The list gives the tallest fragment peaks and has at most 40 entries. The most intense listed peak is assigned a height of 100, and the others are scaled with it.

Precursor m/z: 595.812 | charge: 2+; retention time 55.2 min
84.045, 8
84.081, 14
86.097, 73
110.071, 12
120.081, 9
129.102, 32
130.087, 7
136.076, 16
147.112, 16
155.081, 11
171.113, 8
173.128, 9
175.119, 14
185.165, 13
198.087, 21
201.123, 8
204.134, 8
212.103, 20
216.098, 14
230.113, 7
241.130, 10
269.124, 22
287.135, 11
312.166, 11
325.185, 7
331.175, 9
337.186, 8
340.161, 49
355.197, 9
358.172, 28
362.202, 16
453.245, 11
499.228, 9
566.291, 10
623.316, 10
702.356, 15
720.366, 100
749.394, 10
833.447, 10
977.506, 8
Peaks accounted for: 147.112 [y1+]; 204.134 [y2+]; 362.202 [y4+]; 566.291 [y6+]; 623.316 [y7+]; 720.366 [y8+]; 833.447 [y9+]; 216.098 [b3+]; 287.135 [b4+]; 358.172 [b5+]; 129.102 [y1-H2O+]; 130.087 [y1-NH3+]; 702.356 [y8-H2O+]; 198.087 [b3-H2O+]; 269.124 [b4-H2O+]; 340.161 [b5-H2O+]; 453.245 [b6-H2O+]; 155.081 [internal PG]; 212.103 [internal PGG]; 230.113 [internal GTA]; 325.185 [internal IPGG]; 84.081 [K-NH3 immonium]; 86.097 [L/I immonium]; 120.081 [F immonium]
Best hit: GGTAAIPGGFGTGK (99%)
Chemical formula: C52H83N15O17
Theoretical neutral mass: 1189.6091 Da
Cleavages seen: 9 of 13
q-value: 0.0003
Observed mass: 1189.609 Da
Stretches of unproven order: G1-T3, G9-F10, G11-T12

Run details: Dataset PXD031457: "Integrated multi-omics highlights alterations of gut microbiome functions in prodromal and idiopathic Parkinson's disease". Conditions of this sample: organism: human gut metagenome; material: feces. The digesting enzyme was trypsin. The instrument in this experiment was Q Exactive HF.